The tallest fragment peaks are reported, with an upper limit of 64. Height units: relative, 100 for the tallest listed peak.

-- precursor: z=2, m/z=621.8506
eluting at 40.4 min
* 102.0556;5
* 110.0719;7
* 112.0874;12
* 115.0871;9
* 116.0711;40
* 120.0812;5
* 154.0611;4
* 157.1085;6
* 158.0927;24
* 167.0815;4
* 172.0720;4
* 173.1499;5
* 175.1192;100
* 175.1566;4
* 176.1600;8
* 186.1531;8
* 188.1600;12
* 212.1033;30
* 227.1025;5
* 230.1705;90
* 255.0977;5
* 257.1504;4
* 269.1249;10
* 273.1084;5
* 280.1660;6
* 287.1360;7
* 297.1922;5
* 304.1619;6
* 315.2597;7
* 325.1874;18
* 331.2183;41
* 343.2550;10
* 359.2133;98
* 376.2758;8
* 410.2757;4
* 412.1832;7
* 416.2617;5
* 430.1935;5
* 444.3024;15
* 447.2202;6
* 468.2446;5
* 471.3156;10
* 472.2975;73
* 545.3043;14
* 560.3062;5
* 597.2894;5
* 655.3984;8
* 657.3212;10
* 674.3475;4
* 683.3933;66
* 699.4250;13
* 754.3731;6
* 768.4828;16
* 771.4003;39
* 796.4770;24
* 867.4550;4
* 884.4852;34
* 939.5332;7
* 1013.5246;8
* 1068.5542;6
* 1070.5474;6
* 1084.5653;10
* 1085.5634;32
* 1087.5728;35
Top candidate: [TMT6plex]-ELPNIE[Methyl]ER
Estimated confidence: fairly confident
Chemical formula: C51[13C]4H92N13[15N]O18
Precursor error: +3.9 ppm
Share of listed intensity explained: 71%
Protein: Collagen alpha-3(VI) chain (Col6a3, E9PWQ3)
Residues the ladder does not order: none
Assigned peaks: 175.1192: y1, 359.2133: b1, 230.1705: whole tag, 472.2975: b2, 683.3933: b4, 331.2183: a1, 771.4003: y6, 884.4852: y7, 212.1033: PN internal, 158.0927: y1-NH3, 796.4770: b5, 325.1874: LPN internal, 768.4828: a5, 444.3024: a2, 112.0874: imm(R-NH3), 657.3212: y5-NH3, 655.3984: a4, 287.1360: y2-NH3, 939.5332: b6, 157.1085: y1-H2O, 754.3731: y6-NH3, 447.2202: y3, 304.1619: y2, 468.2446: PNIE[Methyl] internal, 255.0977: E[Methyl]E-H2O internal, 102.0556: imm(E), 560.3062: y4, 597.2894: PNIE[Methyl]E internal, 273.1084: E[Methyl]E internal, 430.1935: y3-NH3, 867.4550: y7-NH3, 674.3475: y5, 257.1504: IE[Methyl] internal

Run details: Sampled organism(s): Mus musculus. Sample details: strain: C57BL/6 background; material: tibialis anterior muscle; health: mixed: healthy and Duchenne muscular dystrophy models; multiplexed genotypes: wild type, mdx, mdx52 (3 mice each); fraction: IEF fraction 47. The digesting enzyme was trypsin. The mass spectrometer used was Q Exactive, with HCD as the fragmentation method.